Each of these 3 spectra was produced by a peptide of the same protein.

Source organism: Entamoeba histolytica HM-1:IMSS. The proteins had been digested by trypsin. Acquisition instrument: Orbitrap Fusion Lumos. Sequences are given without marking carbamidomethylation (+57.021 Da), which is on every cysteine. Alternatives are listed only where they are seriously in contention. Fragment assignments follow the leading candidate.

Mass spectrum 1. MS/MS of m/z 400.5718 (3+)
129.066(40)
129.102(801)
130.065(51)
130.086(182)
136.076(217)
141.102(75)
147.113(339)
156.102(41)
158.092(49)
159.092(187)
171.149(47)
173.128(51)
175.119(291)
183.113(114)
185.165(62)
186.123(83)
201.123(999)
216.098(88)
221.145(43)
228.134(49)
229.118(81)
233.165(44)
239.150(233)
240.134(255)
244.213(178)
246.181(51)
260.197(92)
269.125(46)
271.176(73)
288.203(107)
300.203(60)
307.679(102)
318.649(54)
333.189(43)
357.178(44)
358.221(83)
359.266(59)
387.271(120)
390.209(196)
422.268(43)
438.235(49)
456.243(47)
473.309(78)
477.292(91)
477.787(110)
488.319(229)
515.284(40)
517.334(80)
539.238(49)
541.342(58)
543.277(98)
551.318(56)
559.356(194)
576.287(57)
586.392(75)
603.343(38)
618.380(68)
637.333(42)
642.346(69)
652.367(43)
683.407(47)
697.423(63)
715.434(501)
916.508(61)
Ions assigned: a2 201.123, y1-18 129.102, y7 715.434, y1 147.113, y1-17 130.086, y9-17^2+ 477.787, y2 260.197, y9-18^2+ 477.292, y7^2+ 358.221, b2 229.118, y5 517.334, y6 618.380, y7-18 697.423, y3 359.266, PTGTV internal 456.243, b3 357.178, y8^2+ 422.268
Top candidate: DLQKPTGTVLK
Estimated confidence: almost certain

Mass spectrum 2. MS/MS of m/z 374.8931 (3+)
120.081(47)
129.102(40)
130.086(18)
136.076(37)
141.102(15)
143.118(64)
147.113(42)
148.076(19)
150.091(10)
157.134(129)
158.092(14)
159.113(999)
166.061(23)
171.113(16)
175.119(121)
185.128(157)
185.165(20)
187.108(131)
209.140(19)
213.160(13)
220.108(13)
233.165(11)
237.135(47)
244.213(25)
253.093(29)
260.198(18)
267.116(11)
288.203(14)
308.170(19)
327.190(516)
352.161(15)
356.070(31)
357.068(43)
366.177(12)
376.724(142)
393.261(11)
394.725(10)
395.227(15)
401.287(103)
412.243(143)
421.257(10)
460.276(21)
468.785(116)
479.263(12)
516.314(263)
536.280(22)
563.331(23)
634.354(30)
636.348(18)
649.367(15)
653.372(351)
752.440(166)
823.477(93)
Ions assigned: a2 159.113, y5^2+ 327.190, y5 653.372, y4 516.314, y6 752.440, LA internal 185.128, y7^2+ 412.243, y6^2+ 376.724, b2 187.108, LA-28 internal 157.134, y1 175.119, y8^2+ 468.785, y3 401.287, y7 823.477, AV-28 internal 143.118, VH internal 237.135, HD internal 253.093, y8-17^2+ 460.276, VL-28 internal 185.165, AVH internal 308.170, VH-28 internal 209.140, y5-17 636.348, AV internal 171.113, VHD internal 352.161, y2 288.203, y1-17 158.092, VL internal 213.160, HDL internal 366.177, HDLI internal 479.263, LAVH internal 421.257
Top candidate: SVLAVHDLIR
Estimated confidence: almost certain

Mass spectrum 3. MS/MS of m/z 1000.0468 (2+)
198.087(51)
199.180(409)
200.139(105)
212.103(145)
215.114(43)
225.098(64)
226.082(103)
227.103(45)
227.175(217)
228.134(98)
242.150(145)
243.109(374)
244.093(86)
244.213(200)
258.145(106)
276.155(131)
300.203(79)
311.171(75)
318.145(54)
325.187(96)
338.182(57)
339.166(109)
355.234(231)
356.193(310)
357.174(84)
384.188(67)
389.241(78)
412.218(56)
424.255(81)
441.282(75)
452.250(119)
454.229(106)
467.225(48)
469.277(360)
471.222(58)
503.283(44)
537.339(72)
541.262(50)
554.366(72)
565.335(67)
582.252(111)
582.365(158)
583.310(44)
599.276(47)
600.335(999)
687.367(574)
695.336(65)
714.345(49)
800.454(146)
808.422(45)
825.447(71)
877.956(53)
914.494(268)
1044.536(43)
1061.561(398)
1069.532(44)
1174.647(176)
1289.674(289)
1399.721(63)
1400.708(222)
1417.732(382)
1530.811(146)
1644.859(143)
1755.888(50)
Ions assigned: y5 600.335, y6 687.367, a2 199.180, y9 1061.561, y12 1417.732, QN internal 243.109, b4 469.277, IQN internal 356.193, y11 1289.674, y8 914.494, b3 355.234, y12-17 1400.708, b2 227.175, y10 1174.647, b5 582.365, y7 800.454, y13 1530.811, PN internal 212.103, IQ internal 242.150, y14 1644.859, y2 276.155, b4-17 452.250, PNIE internal 454.229, y2-18 258.145, NI-28 internal 200.139, NI internal 228.134, PNI internal 325.187, QD internal 244.093, y3 389.241, a4 441.282, a5 554.366, b7 825.447, b5-17 565.335, y12-18 1399.721, NIQD internal 471.222, NLSP internal 412.218, y15-18^2+ 877.956, y15-17 1755.888, b7-17 808.422, y5-17 583.310, y4 503.283, QN-28 internal 215.114, y9-17 1044.536
Top candidate: IIQNIQDIFNLSPNIEK
Estimated confidence: almost certain

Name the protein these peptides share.
Proteasome regulatory subunit, putative (EHI_030170, C4M451).

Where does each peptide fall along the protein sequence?
DLQKPTGTVLK (184-194), IIQNIQDIFNLSPNIEK (232-248), SVLAVHDLIR (272-281).

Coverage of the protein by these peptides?
The sequence coverage is 38 of 314 residues, equal to 12%.